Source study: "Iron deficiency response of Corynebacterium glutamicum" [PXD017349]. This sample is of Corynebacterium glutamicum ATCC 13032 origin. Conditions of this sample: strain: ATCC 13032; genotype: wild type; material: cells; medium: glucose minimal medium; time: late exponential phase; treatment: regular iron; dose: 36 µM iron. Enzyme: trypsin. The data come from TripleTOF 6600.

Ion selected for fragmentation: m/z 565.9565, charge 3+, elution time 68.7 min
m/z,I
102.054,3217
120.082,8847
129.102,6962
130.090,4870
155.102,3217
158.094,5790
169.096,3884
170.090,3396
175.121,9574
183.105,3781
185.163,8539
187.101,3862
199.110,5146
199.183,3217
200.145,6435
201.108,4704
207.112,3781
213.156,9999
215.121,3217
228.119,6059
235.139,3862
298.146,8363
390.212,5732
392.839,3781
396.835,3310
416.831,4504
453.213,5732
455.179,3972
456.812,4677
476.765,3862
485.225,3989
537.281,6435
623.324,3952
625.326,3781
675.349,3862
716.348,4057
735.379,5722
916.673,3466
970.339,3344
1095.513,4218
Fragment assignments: 213.156 [b2], 175.121 [y1], 120.082 [imm(F)], 185.163 [a2], 537.281 [y5], 158.094 [y1-NH3], 390.212 [y4], 102.054 [imm(E)]
Best candidate: VLVFPEATSQSFGTGR (confidence 0.90)
Modified residues: none; Formula: C76H118N20O24; Monoisotopic mass: 1694.8628 Da; Error: -8.9 ppm; Explained intensity: 29%; Bonds covered: 4 of 15; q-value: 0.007; Protein: Predicted amidohydrolase (Cgl2793, Q8NLZ3); Position in protein: 35-50; Organism: Corynebacterium glutamicum; Observed mass: 1694.848 Da; Residues the ladder does not order: V1-L2, V3-S11, G13-G15